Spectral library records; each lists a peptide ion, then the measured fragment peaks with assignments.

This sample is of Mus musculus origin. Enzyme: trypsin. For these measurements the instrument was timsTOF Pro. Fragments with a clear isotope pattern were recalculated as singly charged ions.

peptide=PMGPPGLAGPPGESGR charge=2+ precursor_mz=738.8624
279.097(28)
301.124(31)
328.168(30)
337.119(44)
345.134(29)
354.182(33)
362.664(39)
394.230(32)
408.256(28)
448.237(31)
505.239(37) <y5>
529.200(34)
557.769(37)
569.224(35)
587.304(33) <y13-H2O 2+>
598.276(48)
624.831(32) <y14 2+>
624.886(42)
632.205(64)
642.267(59)
646.295(69)
650.336(84) <b7>
695.834(235)
699.349(149) <y7>
708.829(49)
711.315(43)
729.797(91)
731.826(60)
740.847(69)
756.360(276) <y8>
779.399(43)
827.384(249)
828.404(44)
829.406(53)
837.339(36)
853.945(31)
857.414(27)
876.109(42)
880.431(31)
894.438(35)
901.455(28)
920.430(36)
931.381(31)
947.018(30)
973.877(38)
979.037(40)
983.485(26)
994.429(30)
995.496(32)
997.507(74) <y11>
1018.412(49)
1049.475(65)
1060.516(29)
1094.567(173) <y12>
1191.608(500) <y13>
1198.558(28)
1216.486(66)
1245.573(34) <b14>
1248.629(33) <y14>
1384.581(275)
1433.726(43)
1476.719(999)
1477.581(111)
1490.734(33)
Conf.: 0.99

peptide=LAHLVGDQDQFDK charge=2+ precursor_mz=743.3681
141.063(59)
248.162(46)
278.174(44)
286.147(41)
298.123(46)
322.186(91) <b3>
325.143(51)
326.240(41)
329.141(51)
332.106(42)
350.179(66)
379.673(44)
416.205(39)
421.207(40)
425.171(39)
426.238(70)
436.266(78)
443.246(43)
501.271(102)
503.290(38)
515.250(58)
520.233(61) <y4-NH3>
534.345(72) <b5>
537.263(77) <y4>
556.263(51)
570.187(39)
615.281(42)
621.802(67)
622.505(50)
652.308(148)
663.824(58)
668.229(54)
679.381(45)
680.290(41)
684.273(38)
716.339(44)
735.859(196)
736.385(39)
738.053(42)
758.356(71)
780.342(65) <y6>
830.361(38)
832.416(95)
853.884(40)
919.447(97)
936.411(38)
940.455(45)
949.452(45)
952.395(133) <y8>
954.399(70)
960.471(60)
1005.546(64)
1032.531(57)
1034.510(46)
1051.475(173) <y9>
1052.459(52)
1077.551(42) <b10>
1301.612(208) <y11>
1339.646(55) <b12>
1372.648(88) <y12>
1454.689(62)
1466.606(140)
1485.745(999)
1488.552(78)
Conf.: 0.99

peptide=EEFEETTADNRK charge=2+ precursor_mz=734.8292
259.096(21) <b2>
313.109(24)
352.104(25)
360.156(29)
380.195(25)
389.131(17)
405.184(20)
406.160(24) <b3>
408.173(18)
417.253(60) <y3>
445.194(19)
445.719(32)
459.220(28) <y8-NH3 2+>
472.227(25)
497.171(41)
510.229(22)
513.233(41)
518.232(21)
523.750(32) <y9-NH3 2+>
535.211(23) <b4>
536.201(21)
552.289(19)
575.226(18)
596.246(19)
602.273(26)
603.313(59) <y5>
605.785(165) <y10 2+>
613.802(28)
640.632(31)
652.276(54)
656.842(27)
659.283(25)
663.832(32)
670.317(93) <y11 2+>
699.954(28)
703.738(30)
704.365(52) <y6>
718.132(33)
749.855(30)
758.350(22)
767.323(24)
768.881(27)
770.831(44)
806.406(23)
827.439(21)
841.397(20)
864.907(32)
878.359(23)
917.446(23) <y8-NH3>
934.459(52) <y8>
935.449(49)
941.087(26)
950.348(18)
956.507(18)
1007.340(21)
1011.460(19)
1019.881(24)
1037.445(24)
1063.498(68) <y9>
1127.541(28)
1193.557(21) <y10-NH3>
1210.561(28) <y10>
1451.664(142)
1468.652(999) <p>
Conf.: 0.99